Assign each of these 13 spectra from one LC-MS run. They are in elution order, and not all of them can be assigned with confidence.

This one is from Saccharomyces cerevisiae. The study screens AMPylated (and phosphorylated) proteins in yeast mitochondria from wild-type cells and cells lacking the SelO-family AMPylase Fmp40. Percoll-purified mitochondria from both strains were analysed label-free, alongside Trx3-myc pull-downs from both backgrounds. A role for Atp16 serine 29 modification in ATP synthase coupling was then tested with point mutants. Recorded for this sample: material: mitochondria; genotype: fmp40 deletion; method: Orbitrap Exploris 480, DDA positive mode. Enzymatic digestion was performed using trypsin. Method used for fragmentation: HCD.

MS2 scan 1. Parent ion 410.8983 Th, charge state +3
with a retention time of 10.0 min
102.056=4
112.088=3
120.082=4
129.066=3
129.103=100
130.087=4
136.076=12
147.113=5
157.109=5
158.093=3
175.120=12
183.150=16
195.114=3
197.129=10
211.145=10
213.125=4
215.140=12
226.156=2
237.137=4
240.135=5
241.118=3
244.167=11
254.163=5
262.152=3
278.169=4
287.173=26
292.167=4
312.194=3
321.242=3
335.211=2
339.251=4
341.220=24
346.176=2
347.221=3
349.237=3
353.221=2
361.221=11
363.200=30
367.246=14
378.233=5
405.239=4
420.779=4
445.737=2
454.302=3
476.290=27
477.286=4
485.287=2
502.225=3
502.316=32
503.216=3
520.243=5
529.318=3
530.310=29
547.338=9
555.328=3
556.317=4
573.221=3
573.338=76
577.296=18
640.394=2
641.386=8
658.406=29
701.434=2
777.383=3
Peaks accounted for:
* 102.06 = E immonium
* 120.08 = F immonium
* 129.10 = y1-18
* 130.09 = y1-17
* 147.11 = y1
* 226.16 = y2-18
* 240.14 = b2-18
* 241.12 = b2-17
* 244.17 = y2
* 341.22 = y3
* 347.22 = y6-18^2+
* 445.74 = b7^2+
* 454.30 = y4
* 503.22 = b4-17
* 520.24 = b4
* 777.38 = b6
Best candidate: KEFDEKLPPK
Match confidence: probable, 90%
Next best: -
Source protein: ARS-binding factor 2, mitochondrial (ABF2, Q02486); Protein's organism: Saccharomyces cerevisiae
Likely co-fragmented peptide: RPIYKPLTSR, charge 3, m/z 410.92; its peaks: y1 175.12, b2 254.16, y2 262.15, y3 363.20, b3 367.25, b4 530.31, y5 573.34, b5 658.41, y6 701.43

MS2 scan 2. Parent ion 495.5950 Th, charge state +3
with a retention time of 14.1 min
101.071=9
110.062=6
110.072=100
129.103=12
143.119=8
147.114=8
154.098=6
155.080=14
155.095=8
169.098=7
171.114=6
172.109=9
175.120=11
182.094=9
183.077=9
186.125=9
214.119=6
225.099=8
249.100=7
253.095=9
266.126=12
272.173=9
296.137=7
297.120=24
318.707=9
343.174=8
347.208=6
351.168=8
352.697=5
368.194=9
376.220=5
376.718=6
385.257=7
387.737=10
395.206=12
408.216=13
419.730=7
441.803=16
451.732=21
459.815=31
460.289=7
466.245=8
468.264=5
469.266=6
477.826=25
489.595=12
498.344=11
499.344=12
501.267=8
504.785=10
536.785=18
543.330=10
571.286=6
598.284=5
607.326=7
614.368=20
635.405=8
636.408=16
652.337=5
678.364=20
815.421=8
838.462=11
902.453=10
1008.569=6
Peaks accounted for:
* 101.07 = a1
* 110.07 = H immonium
* 143.12 = VA-28 internal
* 171.11 = VA internal
* 172.11 = a2
* 175.12 = y1
* 182.09 = b2-18
* 183.08 = b2-17
* 186.13 = NV-28 internal
* 214.12 = NV internal
* 225.10 = SH internal
* 296.14 = b3-18
* 297.12 = b3-17
* 347.21 = y3
* 395.21 = b4-18
* 408.22 = y7^2+
* 419.73 = y8-64^2+
* 451.73 = y8^2+
* 460.29 = y4
* 466.25 = b5-18
* 469.27 = y9-64^2+
* 489.60 = prec-18^3+
* 501.27 = y9^2+
* 504.79 = y10-64^2+
* 536.79 = y10^2+
* 543.33 = y5-64
* 607.33 = y5
* 614.37 = y6-64
* 678.36 = y6
* 815.42 = y7
* 838.46 = y8-64
* 902.45 = y8
* 1008.57 = y10-64
Best candidate: QANVAVSHAM[+15.9949]LATR
Match confidence: secure, 99%
Next best: -
Source protein: Mitochondrial inner membrane i-AAA protease supercomplex subunit YME1 (YME1, P32795); Protein's organism: Saccharomyces cerevisiae

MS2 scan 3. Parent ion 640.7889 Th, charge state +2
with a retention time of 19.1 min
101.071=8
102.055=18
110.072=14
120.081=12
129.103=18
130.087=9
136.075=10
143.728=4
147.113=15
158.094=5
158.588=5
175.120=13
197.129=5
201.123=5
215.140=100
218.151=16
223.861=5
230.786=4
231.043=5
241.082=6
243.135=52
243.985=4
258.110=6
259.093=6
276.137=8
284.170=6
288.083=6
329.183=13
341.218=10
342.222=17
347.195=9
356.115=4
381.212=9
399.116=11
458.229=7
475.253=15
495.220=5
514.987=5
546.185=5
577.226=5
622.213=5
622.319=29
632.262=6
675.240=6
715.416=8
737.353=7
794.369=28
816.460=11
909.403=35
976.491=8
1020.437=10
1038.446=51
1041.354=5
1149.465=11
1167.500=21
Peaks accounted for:
* 101.07 = Q immonium
* 102.06 = E immonium
* 120.08 = F immonium
* 129.10 = y1-18
* 130.09 = y1-17
* 147.11 = y1
* 201.12 = y2-17
* 215.14 = a2
* 218.15 = y2
* 241.08 = EE-18 internal
* 243.14 = b2
* 258.11 = QE internal
* 259.09 = EE internal
* 276.14 = FQ internal
* 288.08 = DGD internal
* 329.18 = y3-18
* 347.20 = y3
* 458.23 = y4-17
* 475.25 = y4
* 622.32 = y5
* 737.35 = y6
* 794.37 = y7
* 909.40 = y8
* 1020.44 = y9-18
* 1038.45 = y9
* 1149.47 = y10-18
* 1167.50 = y10
Best candidate: LEEDGDFQEAK
Match confidence: secure, 99%
Next best: -
Source protein: Methionine--tRNA ligase, mitochondrial (MSM1, P22438); Protein's organism: Saccharomyces cerevisiae

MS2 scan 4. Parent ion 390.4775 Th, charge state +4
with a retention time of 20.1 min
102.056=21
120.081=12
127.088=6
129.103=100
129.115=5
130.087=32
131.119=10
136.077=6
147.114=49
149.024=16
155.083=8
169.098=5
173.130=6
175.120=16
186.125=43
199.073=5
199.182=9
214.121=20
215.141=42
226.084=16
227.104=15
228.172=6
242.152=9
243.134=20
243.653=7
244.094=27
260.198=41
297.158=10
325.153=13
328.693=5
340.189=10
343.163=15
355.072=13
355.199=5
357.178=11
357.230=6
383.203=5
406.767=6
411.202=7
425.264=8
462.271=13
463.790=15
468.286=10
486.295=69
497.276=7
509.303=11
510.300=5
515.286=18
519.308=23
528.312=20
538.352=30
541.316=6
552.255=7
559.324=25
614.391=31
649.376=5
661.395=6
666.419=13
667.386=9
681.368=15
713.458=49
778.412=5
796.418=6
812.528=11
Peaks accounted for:
* 129.10 = y1-18
* 130.09 = y1-17
* 147.11 = y1
* 199.07 = b2-17
* 411.20 = b4-18
* 509.30 = y9^2+
* 661.40 = y6
Best candidate: QSNVLLDKDITGKK
Match confidence: uncertain, 60%
Next best: -
Likely co-fragmented peptide: LENVVKPEIK, charge 3, m/z 390.24; its peaks: b2 243.13, y2 260.20, b3 357.18, y4 486.30, y5 614.39, y6 713.46, y7 812.53

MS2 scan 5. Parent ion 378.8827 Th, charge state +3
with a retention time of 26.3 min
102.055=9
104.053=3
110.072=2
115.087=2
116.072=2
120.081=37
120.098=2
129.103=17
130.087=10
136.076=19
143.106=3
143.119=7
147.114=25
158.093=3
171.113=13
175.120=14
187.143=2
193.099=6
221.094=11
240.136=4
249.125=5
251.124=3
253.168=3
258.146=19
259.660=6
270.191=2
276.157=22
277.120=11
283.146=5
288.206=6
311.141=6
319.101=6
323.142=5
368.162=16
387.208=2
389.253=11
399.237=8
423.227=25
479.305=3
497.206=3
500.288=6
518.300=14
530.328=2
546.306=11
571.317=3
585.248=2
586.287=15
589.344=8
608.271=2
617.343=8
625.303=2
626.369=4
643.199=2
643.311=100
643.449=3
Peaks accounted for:
* 102.06 = E immonium
* 120.08 = F immonium
* 158.09 = y1-17
* 175.12 = y1
* 253.17 = b2-17
* 270.19 = b2
* 288.21 = y2
* 389.25 = y3
* 399.24 = b3
* 500.29 = y4-18
* 518.30 = y4
* 546.31 = b4
* 571.32 = y5-18
* 617.34 = b5
Best candidate: LREFAETLR
Match confidence: secure, 99%
Next best: -
Source protein: Cysteine proteinase 1, mitochondrial (LAP3, Q01532); Protein's organism: Saccharomyces cerevisiae

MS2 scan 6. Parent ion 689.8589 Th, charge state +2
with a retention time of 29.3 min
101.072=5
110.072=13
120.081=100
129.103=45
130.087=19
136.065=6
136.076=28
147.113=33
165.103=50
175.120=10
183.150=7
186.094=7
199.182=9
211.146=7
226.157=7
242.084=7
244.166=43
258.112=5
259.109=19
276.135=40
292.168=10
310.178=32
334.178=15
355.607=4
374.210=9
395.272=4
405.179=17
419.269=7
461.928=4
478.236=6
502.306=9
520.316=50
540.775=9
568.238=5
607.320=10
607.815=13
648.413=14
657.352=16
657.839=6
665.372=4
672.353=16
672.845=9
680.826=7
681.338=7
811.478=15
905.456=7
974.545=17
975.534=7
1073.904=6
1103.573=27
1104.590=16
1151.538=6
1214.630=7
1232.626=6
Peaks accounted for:
* 101.07 = Q immonium
* 120.08 = F immonium
* 129.10 = y1-18
* 130.09 = y1-17
* 136.08 = Y immonium
* 147.11 = y1
* 183.15 = PI-28 internal
* 211.15 = PI internal
* 226.16 = KP internal
* 258.11 = QE internal
* 259.11 = b2-17
* 276.14 = b2
* 292.17 = y2-18
* 310.18 = y2
* 374.21 = PIY internal
* 405.18 = b3
* 502.31 = y4-18
* 520.32 = y4
* 568.24 = b4
* 607.32 = y9-18^2+
* 607.82 = y9-17^2+
* 648.41 = y5
* 681.34 = prec-17^2+
* 811.48 = y6
* 974.55 = y7
* 1103.57 = y8
* 1214.63 = y9-17
* 1232.63 = b9
Best candidate: FQEYYKPIYK
Match confidence: secure, 99%
Next best: -
Source protein: Phosphatidate cytidylyltransferase, mitochondrial (TAM41, P53230); Protein's organism: Saccharomyces cerevisiae

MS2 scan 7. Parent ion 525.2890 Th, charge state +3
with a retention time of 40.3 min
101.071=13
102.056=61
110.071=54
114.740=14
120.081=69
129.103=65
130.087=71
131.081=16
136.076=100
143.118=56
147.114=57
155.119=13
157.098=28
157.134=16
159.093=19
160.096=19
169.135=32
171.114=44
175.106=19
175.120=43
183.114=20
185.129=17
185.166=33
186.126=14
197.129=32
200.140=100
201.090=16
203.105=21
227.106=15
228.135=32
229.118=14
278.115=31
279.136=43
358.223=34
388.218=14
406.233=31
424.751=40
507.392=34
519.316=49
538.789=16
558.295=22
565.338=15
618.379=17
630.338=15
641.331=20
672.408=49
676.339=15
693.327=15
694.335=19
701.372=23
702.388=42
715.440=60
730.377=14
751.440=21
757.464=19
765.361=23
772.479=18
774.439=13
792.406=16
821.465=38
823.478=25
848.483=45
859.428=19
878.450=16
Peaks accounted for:
* 102.06 = E immonium
* 129.10 = y1-18
* 130.09 = y1-17
* 136.08 = Y immonium
* 147.11 = y1
* 171.11 = a2
* 200.14 = y2-18
* 358.22 = y7^2+
* 388.22 = y4-18
* 406.23 = y4
* 519.32 = y5
* 558.30 = b5
* 618.38 = y6
* 641.33 = b6-18
* 702.39 = a7
* 715.44 = y7
* 730.38 = b7
* 859.43 = b8
Best candidate: TPPYVTAEPVITSAK
Match confidence: secure, 99%
Next best: -
Source protein: [Pyruvate dehydrogenase [acetyl-transferring]]-phosphatase 1, mitochondrial (PTC5, Q12511); Protein's organism: Saccharomyces cerevisiae

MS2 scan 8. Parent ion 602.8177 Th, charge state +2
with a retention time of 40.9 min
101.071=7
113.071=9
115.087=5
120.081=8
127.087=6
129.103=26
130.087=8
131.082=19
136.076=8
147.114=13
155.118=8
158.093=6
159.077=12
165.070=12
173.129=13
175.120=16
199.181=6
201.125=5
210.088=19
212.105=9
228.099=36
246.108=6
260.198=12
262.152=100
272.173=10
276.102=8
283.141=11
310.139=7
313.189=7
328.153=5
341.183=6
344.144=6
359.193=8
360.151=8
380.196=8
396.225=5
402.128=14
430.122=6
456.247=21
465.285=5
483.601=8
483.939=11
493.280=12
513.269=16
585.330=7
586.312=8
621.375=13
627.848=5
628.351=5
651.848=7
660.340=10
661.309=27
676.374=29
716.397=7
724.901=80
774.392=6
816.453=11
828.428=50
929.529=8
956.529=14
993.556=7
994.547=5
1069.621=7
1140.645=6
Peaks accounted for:
* 101.07 = Q immonium
* 129.10 = y1-18
* 130.09 = y1-17
* 147.11 = y1
* 212.11 = b2-64
* 260.20 = y2
* 276.10 = b2
* 816.45 = y7
* 929.53 = y8
Best candidate: M[+15.9949]QIDDVNILK
Match confidence: probable, 90%
Next best: -
Source protein: Octanoyltransferase, mitochondrial (LIP2, Q06005); Protein's organism: Saccharomyces cerevisiae

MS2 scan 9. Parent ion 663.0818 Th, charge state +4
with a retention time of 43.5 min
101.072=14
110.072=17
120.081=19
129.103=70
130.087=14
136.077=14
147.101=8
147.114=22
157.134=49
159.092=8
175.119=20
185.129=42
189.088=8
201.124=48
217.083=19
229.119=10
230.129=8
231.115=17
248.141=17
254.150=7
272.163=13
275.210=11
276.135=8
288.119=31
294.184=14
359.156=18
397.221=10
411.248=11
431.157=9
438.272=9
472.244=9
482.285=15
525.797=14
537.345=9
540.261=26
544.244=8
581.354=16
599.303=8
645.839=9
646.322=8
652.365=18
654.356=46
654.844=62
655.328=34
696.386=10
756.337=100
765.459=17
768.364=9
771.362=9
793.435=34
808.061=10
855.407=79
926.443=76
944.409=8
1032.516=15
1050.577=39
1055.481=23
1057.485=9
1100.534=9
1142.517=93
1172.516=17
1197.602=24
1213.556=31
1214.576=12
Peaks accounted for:
* 101.07 = Q immonium
* 110.07 = H immonium
* 159.09 = W immonium
* 175.12 = y1
* 201.12 = a2
* 229.12 = b2
* 397.22 = y7^2+
* 411.25 = y3
* 482.29 = y4
* 581.35 = y5
* 696.39 = y6
* 793.44 = y7
* 1057.49 = b9
* 1172.52 = b10
Best candidate: DIELRGEEDDIKWEQPDVAHVR
Match confidence: probable, 90%
Next best: -
Source protein: COX3 mRNA-specific translational activator PET494 (PET494, P07390); Protein's organism: Saccharomyces cerevisiae
Likely co-fragmented peptide: IASEAVTDSMFR, charge 2, m/z 663.82; its peaks: b2 185.13, b3 272.16, b5 472.24, y4 540.26, y6 756.34, y7 855.41, y8 926.44, y9 1055.48, y10 1142.52, y11 1213.56

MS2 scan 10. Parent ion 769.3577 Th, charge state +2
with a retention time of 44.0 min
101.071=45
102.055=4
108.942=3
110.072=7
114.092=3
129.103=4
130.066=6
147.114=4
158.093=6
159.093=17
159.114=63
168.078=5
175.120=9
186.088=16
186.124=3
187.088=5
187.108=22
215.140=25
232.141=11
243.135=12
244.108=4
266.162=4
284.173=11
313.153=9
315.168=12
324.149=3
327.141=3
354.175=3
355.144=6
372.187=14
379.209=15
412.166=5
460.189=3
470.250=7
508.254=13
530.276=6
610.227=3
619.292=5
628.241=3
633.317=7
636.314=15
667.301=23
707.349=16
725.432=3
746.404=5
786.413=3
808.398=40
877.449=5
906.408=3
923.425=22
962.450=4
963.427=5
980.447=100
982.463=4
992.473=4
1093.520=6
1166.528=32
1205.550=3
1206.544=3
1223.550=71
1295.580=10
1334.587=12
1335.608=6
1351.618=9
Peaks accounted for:
* 101.07 = Q immonium
* 102.06 = E immonium
* 158.09 = y1-17
* 159.09 = W immonium
* 159.11 = a2
* 175.12 = y1
* 186.09 = QG internal
* 187.11 = b2
* 232.14 = y2
* 244.11 = GW internal
* 315.17 = b3
* 354.18 = b4-18
* 372.19 = b4
* 379.21 = y3
* 508.25 = y4
* 619.29 = y5-17
* 636.31 = y5
* 667.30 = y12-18^2+
* 707.35 = y6
* 808.40 = y7
* 923.43 = y8
* 963.43 = y9-17
* 980.45 = y9
* 1166.53 = y10
* 1223.55 = y11
* 1334.59 = y12-17
* 1351.62 = y12
Best candidate: SVQGWGDTAQEFGR
Match confidence: secure, 99%
Next best: -
Source protein: Mitochondrial outer membrane protein OM45 (OM45, P16547); Protein's organism: Saccharomyces cerevisiae

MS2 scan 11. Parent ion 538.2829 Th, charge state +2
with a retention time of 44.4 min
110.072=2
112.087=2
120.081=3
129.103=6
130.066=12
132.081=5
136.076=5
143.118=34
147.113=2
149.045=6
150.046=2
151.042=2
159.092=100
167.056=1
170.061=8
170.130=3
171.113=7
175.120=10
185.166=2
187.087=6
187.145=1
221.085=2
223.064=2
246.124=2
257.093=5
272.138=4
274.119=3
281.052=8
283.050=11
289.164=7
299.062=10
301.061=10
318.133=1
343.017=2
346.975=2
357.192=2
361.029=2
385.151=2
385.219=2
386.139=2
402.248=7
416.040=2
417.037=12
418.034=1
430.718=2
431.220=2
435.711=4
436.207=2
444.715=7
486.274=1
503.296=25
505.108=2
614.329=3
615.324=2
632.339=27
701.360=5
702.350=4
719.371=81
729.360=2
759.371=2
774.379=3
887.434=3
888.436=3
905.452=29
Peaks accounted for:
* 112.09 = R-17 immonium
* 143.12 = a2
* 159.09 = W immonium
* 171.11 = b2
* 175.12 = y1
* 246.12 = WS-28 internal
* 272.14 = y2-17
* 274.12 = WS internal
* 289.16 = y2
* 318.13 = SET internal
* 357.19 = b3
* 385.22 = y3-17
* 402.25 = y3
* 444.72 = y7-17^2+
* 486.27 = y4-17
* 503.30 = y4
* 614.33 = y5-18
* 632.34 = y5
* 701.36 = y6-18
* 702.35 = y6-17
* 719.37 = y6
* 887.43 = y7-18
* 888.44 = y7-18 M+1
* 905.45 = y7
Best candidate: GLWSETLNR
Match confidence: secure, 99%
Next best: -
Source protein: Large ribosomal subunit protein bL28m (MRPL24, P36525); Protein's organism: Saccharomyces cerevisiae

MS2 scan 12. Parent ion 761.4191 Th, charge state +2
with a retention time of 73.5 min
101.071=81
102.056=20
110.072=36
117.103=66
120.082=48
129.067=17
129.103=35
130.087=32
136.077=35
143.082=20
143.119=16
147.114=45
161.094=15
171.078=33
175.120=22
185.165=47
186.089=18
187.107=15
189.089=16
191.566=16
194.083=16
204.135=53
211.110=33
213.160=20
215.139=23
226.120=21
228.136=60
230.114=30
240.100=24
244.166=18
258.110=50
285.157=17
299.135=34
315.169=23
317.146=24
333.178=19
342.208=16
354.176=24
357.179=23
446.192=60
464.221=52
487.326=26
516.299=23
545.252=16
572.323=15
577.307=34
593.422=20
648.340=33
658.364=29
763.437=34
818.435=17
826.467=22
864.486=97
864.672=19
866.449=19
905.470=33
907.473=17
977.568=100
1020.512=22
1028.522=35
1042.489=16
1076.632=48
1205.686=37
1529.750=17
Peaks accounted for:
* 101.07 = Q immonium
* 102.06 = E immonium
* 120.08 = F immonium
* 129.10 = y1-18
* 130.09 = y1-17
* 147.11 = y1
* 161.09 = a2
* 171.08 = b2-18
* 189.09 = b2
* 299.14 = b3-18
* 317.15 = b3
* 357.18 = QEV internal
* 446.19 = b4
* 487.33 = y4
* 545.25 = b5
* 658.36 = y11-18^2+
* 763.44 = y6
* 864.49 = y7
* 977.57 = y8
* 1076.63 = y9
* 1205.69 = y10
Best candidate: STQEVITFENLLK
Match confidence: secure, 99%
Next best: -
Source protein: D-arabinono-1,4-lactone oxidase (ALO1, P54783); Protein's organism: Saccharomyces cerevisiae

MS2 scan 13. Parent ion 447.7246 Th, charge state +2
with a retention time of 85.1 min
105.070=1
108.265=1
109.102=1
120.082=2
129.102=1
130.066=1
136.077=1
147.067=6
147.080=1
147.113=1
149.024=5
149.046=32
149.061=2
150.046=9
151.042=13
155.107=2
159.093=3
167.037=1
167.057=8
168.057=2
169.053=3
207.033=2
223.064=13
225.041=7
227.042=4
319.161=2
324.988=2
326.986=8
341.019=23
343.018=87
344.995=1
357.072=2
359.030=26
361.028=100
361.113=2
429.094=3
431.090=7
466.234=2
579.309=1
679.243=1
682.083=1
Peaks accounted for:
* 120.08 = F immonium
* 129.10 = y1-18
* 147.11 = y1
* 159.09 = W immonium
* 319.16 = y3
* 466.23 = y4
* 579.31 = y5
Best candidate: [+42.0106]-SWLFGDK
Match confidence: probable, 90%
Next best: -
Source protein: Mitochondrial import inner membrane translocase subunit TIM23 (TIM23, P32897); Protein's organism: Saccharomyces cerevisiae